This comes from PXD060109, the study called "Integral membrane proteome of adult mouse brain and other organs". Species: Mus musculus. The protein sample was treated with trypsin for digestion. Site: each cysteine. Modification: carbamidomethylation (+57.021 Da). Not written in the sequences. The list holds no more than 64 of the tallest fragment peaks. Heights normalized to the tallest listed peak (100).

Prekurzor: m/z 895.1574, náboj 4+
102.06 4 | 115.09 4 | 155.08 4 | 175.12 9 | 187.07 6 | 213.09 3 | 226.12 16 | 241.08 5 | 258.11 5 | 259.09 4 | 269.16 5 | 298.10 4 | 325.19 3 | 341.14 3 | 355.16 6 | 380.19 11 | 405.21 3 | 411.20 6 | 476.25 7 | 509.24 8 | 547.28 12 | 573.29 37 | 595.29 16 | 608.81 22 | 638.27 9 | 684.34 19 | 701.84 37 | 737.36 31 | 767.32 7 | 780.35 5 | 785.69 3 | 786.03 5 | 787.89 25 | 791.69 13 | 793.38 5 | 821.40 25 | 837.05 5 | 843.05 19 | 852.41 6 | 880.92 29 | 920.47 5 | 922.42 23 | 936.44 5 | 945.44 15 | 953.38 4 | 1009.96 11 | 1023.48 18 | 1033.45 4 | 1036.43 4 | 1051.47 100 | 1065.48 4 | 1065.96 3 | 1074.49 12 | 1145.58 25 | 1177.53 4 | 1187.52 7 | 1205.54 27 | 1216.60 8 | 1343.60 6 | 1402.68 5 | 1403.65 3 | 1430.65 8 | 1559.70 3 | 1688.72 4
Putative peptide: [Gln->pyro-Glu]-QTPERPTEEPGPQEEEGETAGEAPQVHHAATER - very high
Monoisotopic mass: 3576.5989 Da
Mass error: +0.4 ppm
Share of listed intensity explained: 90%
Organism: Mus musculus
Neutral mass: 3576.600 Da
Ion assignments: 102.06 [imm(E)] | 155.08 [internal PG] | 175.12 [y1] | 187.07 [internal EG] | 213.09 [b2] | 226.12 [internal PQ] | 241.08 [internal EE-H2O] | 258.11 [internal QE] | 259.09 [internal EE] | 325.19 [internal PQV] | 355.16 [internal PQE] | 380.19 [internal PGPQ] | 405.21 [y3] | 411.20 [y7²⁺] | 476.25 [y4] | 509.24 [internal PGPQE] | 547.28 [y5] | 573.29 [y10²⁺] | 595.29 [b5] | 608.81 [y11²⁺] | 684.34 [y6] | 701.84 [y13²⁺] | 737.36 [y14²⁺] | 780.35 [b14²⁺] | 787.89 [y15²⁺] | 791.69 [y22³⁺] | 793.38 [b7] | 821.40 [y7] | 843.05 [y24³⁺] | 852.41 [y16²⁺] | 880.92 [y17²⁺] | 920.47 [y8] | 922.42 [b8] | 936.44 [y18-H2O²⁺] | 945.44 [y18²⁺] | 1009.96 [y19²⁺] | 1023.48 [a9] | 1033.45 [b9-H2O] | 1051.47 [b9] | 1065.48 [y20-H2O²⁺] | 1065.96 [y20-NH3²⁺] | 1074.49 [y20²⁺] | 1145.58 [y10] | 1187.52 [b11-H2O] | 1205.54 [b11] | 1402.68 [y13] | 1430.65 [b13] | 1559.70 [b14] | 1688.72 [b15]